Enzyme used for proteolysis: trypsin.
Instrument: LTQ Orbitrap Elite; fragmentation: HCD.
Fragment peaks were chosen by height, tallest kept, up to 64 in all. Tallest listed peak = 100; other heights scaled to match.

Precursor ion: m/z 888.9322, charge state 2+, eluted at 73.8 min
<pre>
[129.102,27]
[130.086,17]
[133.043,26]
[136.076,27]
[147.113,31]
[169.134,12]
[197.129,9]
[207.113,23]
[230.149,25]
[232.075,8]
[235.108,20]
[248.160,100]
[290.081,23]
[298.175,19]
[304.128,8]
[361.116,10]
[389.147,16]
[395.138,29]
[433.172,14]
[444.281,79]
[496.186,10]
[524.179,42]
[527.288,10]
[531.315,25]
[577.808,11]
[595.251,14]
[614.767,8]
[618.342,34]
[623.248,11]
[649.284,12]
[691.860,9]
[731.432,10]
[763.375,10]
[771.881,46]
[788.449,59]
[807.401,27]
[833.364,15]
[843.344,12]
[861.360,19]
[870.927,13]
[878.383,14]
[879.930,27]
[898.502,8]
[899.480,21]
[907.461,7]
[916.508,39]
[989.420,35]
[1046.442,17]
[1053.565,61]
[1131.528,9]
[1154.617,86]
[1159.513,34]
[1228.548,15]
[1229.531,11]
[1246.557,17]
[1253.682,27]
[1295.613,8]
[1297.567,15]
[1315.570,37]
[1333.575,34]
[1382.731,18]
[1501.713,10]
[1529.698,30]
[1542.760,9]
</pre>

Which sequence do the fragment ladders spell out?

The precursor, m/z 888.9322 with charge state 2+, has neutral mass 1775.850 Da.

y ladder (C-terminus first), start = water + proton (19.018):
y1 147.113: +128.095 = K
y2 248.160: +101.047 = T
y4 444.281: +196.121 = perhaps P + V (order unknown)
y5 531.315: +87.034 = S
y6 618.342: +87.027 = S
y7 731.432: +113.090 = L/I
y8 788.449: +57.017 = G
y9 916.508: +128.059 = Q
y10 1053.565: +137.057 = H
y11 1154.617: +101.052 = T
y12 1253.682: +99.065 = V
y13 1382.731: +129.049 = E
y14 1542.760: +160.029 = C(+57.02)
MH+ exceeds the last y ion by 234.10, corresponding to perhaps A + Y, or F + S, or H + P (order unknown)

We read the b series from the N-terminus, starting from a proton (1.007):
b2 235.108: +234.101 = perhaps A + Y, or F + S, or H + P (order unknown)
b3 395.138: +160.030 = C(+57.02)
b4 524.179: +129.041 = E
b5 623.248: +99.069 = V
b7 861.360: +238.112 = perhaps H + T (order unknown)
b8 989.420: +128.060 = Q
b9 1046.442: +57.022 = G
b10 1159.513: +113.071 = L/I
b11 1246.557: +87.044 = S
b12 1333.575: +87.018 = S
b14 1529.698: +196.123 = perhaps P + V (order unknown)
Last b ion to MH+ minus water: 229.15 = perhaps K + T (order unknown)

Putting the steps together: [gap 234.101]C(cam)EVTHQGLSS[gap 196.123]TK. This is not a full sequence. I and L are not distinguished.

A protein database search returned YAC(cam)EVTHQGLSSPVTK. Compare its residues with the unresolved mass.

234.101 = YA (calculated 234.100)
196.123 = PV (calculated 196.121)
Calculated mass 1775.851 Da; observed 1775.850 Da.

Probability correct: 99%
Peak annotations:
129.102  y1-H2O
130.086  y1-NH3
133.043  immonium C(cam)
136.076  immonium Y
147.113  y1
169.134  int(PV-CO)
197.129  int(PV)
207.113  a2
230.149  y2-H2O
232.075  int(AC(cam))
235.108  b2
248.160  y2
290.081  int(C(cam)E)
298.175  int(PVT)
361.116  int(AC(cam)E)
389.147  int(C(cam)EV)
395.138  b3
444.281  y4
496.186  a4
524.179  b4
527.288  y10^2
531.315  y5
577.808  y11^2
595.251  a5
614.767  b11-H2O^2
618.342  y6
623.248  b5
691.860  y13^2
731.432  y7
763.375  y14-NH3^2
771.881  y14^2
788.449  y8
807.401  y15^2
833.364  a7
843.344  b7-H2O
861.360  b7
879.930  p-H2O^2
898.502  y9-H2O
899.480  y9-NH3
916.508  y9
989.420  b8
1046.442  b9
1053.565  y10
1131.528  a10
1154.617  y11
1159.513  b10
1228.548  b11-H2O
1229.531  b11-NH3
1246.557  b11
1253.682  y12
1315.570  b12-H2O
1333.575  b12
1382.731  y13
1501.713  a14
1529.698  b14
1542.760  y14